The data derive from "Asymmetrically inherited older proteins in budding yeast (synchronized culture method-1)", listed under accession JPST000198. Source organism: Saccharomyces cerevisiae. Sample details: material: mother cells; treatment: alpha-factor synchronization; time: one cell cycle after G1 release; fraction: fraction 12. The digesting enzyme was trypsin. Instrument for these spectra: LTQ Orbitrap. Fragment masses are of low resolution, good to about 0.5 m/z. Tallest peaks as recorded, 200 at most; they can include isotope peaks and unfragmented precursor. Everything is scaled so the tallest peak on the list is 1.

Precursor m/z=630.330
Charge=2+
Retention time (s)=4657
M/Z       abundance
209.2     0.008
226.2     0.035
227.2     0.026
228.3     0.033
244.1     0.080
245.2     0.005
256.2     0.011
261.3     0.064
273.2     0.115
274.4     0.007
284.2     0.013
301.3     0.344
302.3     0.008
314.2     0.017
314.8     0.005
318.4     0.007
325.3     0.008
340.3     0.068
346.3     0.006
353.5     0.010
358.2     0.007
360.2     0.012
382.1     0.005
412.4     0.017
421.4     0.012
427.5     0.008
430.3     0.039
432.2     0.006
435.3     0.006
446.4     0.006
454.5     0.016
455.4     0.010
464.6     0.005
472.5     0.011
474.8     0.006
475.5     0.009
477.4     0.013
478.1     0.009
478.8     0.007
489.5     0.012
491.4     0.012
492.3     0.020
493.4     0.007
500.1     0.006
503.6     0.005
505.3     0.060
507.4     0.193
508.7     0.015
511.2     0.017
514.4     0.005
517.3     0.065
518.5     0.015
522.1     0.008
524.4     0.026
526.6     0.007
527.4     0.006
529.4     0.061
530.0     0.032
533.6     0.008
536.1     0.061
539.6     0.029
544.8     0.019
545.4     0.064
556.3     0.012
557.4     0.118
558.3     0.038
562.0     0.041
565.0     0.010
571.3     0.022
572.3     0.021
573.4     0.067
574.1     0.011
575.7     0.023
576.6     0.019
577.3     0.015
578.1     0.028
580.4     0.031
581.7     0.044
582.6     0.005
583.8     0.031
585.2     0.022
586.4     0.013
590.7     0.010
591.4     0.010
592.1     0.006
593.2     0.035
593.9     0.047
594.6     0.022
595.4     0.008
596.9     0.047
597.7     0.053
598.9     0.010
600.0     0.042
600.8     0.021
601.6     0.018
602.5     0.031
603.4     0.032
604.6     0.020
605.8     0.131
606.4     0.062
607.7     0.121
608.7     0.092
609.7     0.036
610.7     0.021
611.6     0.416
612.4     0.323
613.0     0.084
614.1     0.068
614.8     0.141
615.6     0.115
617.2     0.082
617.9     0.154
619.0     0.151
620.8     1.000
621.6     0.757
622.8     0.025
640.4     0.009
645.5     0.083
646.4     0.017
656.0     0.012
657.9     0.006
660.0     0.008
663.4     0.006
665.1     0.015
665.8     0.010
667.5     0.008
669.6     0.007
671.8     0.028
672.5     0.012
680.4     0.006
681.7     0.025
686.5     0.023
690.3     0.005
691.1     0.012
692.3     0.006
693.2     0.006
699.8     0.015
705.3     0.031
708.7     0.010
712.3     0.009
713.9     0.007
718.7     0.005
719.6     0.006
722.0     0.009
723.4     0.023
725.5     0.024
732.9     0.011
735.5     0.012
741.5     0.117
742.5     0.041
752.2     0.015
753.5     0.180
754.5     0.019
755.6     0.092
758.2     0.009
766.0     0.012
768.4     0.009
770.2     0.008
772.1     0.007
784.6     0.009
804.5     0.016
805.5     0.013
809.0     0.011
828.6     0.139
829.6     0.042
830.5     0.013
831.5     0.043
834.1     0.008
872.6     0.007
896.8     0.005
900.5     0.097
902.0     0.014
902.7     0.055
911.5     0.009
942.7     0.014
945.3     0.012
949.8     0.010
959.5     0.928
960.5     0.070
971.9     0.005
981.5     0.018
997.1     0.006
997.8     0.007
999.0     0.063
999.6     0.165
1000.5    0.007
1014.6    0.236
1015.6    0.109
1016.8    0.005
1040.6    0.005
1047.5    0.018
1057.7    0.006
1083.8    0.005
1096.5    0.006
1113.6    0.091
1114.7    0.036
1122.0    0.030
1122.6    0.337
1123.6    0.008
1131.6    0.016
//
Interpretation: HYGFLEFVNK(+6.02)
Reliability: probable, 90%
Modified residues: a heavy SILAC label on K10; Chemical formula: C55[13C]6H84N14O15; Bond coverage: 3 of 9; Organism: Saccharomyces cerevisiae; Observed mass: 1258.645 Da; Stretches of unproven order: G3-F4, L5-K10
Identified fragments: 959.5: y8 | 301.3: b2 | 1122.6: y9 | 273.2: a2 | 755.6: y6 | 960.5: y8 M+1 | 340.3: b3-H2O | 505.3: b4 | 1123.6: y9 M+1